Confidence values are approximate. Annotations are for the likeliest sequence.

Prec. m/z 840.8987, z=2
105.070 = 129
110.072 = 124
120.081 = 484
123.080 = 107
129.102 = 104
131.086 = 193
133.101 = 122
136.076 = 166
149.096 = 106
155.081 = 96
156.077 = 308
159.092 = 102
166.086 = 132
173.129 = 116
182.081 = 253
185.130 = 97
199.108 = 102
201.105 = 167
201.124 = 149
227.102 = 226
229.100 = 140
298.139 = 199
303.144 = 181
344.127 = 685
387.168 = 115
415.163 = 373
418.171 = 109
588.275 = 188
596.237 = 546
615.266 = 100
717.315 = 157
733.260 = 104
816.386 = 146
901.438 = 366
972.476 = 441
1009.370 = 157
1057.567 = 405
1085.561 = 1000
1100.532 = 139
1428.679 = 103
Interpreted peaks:
mz,ion
136.076,Y immonium
182.081,y1+
344.127,PMD internal
415.163,PMDA internal
596.237,y5+
901.438,b7+
972.476,b8+
1057.567,a9+
1085.561,b9+
1428.679,b12+
Suggested sequence: (pyro)-QYRELLDALPMDAY 0.90
Mods: cyclisation to pyroglutamate on the N-terminus; Formula: C76H113N17O24S; Precursor error: -2.2 ppm; Share of listed intensity explained: 49%; Bond coverage: 5 of 13; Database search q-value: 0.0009; Precursor neutral mass: 1679.783 Da

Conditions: Taxonomy: Homo sapiens. Conditions of this sample: material: prefrontal cortex, sarkosyl-insoluble filament extract; clinical group: FTLD-TDP type C; extract: sarkosyl-insoluble, chymotrypsin digest; fraction: 4. Protease for the digest: chymotrypsin. Data were collected with HCD fragmentation on Q Exactive Plus.